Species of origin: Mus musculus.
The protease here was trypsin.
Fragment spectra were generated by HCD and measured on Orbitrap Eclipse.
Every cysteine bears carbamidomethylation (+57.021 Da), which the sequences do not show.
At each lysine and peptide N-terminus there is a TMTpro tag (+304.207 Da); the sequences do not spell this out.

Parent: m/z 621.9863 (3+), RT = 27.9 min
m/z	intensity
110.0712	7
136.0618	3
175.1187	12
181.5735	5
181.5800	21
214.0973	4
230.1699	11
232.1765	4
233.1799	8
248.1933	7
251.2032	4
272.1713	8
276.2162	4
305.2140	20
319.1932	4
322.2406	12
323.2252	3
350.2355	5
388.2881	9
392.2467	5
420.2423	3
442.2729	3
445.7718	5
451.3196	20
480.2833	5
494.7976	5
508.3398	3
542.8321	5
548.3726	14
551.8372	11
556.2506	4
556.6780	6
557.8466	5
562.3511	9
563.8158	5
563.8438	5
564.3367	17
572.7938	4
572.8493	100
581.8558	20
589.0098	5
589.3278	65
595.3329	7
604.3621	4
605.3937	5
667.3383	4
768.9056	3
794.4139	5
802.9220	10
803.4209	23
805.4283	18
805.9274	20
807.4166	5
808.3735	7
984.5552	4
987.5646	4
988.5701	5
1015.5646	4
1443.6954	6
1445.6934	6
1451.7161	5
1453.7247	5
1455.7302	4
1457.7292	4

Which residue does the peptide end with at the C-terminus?
That is lysine (K).

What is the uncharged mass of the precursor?
In daltons, 1862.937, from (m/z − 1.00728) × 3.

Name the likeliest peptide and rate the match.
SSAAADS[Phospho]ERGPK
Probability: 99%

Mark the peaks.
305.2140: cleaved tag, 392.2467: b1+, 445.7718: y5++, 451.3196: y1+, 480.2833: y6-H3PO4++, 548.3726: y2+, 589.3278: precursor-H3PO4+++, 605.3937: y3+, 807.4166: b6+

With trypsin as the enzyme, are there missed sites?
Number missed: 1, directly after R9.

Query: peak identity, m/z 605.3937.
The identity of the m/z 605.3937 peak is y3+: the last 3 residues (GPK), charge 1+.

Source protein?
G patch domain-containing protein 8 (Gpatch8, A2A6A1), residues 716 to 727.

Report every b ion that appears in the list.
b1 and b6.